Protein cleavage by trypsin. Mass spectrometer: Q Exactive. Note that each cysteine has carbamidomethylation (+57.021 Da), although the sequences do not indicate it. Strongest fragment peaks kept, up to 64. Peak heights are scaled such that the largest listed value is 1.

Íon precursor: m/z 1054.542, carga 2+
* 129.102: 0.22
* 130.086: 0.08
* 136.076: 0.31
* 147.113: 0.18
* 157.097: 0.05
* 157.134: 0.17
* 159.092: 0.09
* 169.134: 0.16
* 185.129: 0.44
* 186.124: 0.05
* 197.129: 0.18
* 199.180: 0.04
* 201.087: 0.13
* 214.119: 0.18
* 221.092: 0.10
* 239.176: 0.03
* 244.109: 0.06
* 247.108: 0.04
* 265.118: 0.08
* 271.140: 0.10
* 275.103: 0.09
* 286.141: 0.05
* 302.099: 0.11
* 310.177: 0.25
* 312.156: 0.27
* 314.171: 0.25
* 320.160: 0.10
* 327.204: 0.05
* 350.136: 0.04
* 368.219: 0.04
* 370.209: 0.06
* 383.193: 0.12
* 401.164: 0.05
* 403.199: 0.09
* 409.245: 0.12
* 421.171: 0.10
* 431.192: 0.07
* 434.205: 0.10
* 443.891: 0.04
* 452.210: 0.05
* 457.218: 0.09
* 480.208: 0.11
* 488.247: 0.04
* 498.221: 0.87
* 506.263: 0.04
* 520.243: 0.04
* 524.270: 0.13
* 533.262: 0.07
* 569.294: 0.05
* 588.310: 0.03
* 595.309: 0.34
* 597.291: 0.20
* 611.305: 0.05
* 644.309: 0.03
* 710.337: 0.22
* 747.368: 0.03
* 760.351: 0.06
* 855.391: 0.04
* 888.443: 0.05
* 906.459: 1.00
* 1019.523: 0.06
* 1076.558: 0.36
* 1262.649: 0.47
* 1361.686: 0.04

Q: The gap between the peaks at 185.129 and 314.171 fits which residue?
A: Peak-to-peak difference 129.042; matches glutamate (E), residue mass 129.043.

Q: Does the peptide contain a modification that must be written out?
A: No reportable modification.

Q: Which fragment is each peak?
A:
y1 +K: 147.113
y2 +Y: 310.177
y3 +V: 409.245
y4 +D: 524.270
y5 +A: 595.309
y6 +D: 710.337
y8 +PV: 906.459
y10 +GL: 1076.558
y11 +W: 1262.649
b2 +LA: 185.129
b3 +E: 314.171
b7: 747.368
y1-H2O: 129.102
y1-NH3: 130.086
y4-H2O: 506.263
y8-H2O: 888.443
a2: 157.134
GV internal: 157.097
PV-CO internal: 169.134
VN-CO internal: 186.124
PV internal: 197.129
AE internal: 201.087
VN internal: 214.119
YG internal: 221.092
WG internal: 244.109
GVN internal: 271.140
VDA internal: 286.141
DAD internal: 302.099
PVD internal: 312.156
YGV internal: 320.160
EYG internal: 350.136
GVNV internal: 370.209
PVDA internal: 383.193
VDAD internal: 401.164
AEYG internal: 421.171
YGVN internal: 434.205
NVWG internal: 457.218
PVDAD internal: 498.221
PVDADV internal: 597.291
imm(Y): 136.076
imm(W): 159.092

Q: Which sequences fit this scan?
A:
#1 LAEYGVNVWGLPVDADVYK (almost certain)

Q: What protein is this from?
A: Alcohol dehydrogenase iron-type/glycerol dehydrogenase GldA domain-containing protein (HMPREF9195_02382, A0AA87TDX6, Treponema medium), residues 305 to 323.

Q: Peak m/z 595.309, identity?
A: m/z 595.309, ion y5, the last 5 residues (ADVYK), charge 1+.

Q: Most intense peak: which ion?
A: The peak at m/z 906.459 is y8: the last 8 residues (PVDADVYK), charge 1+.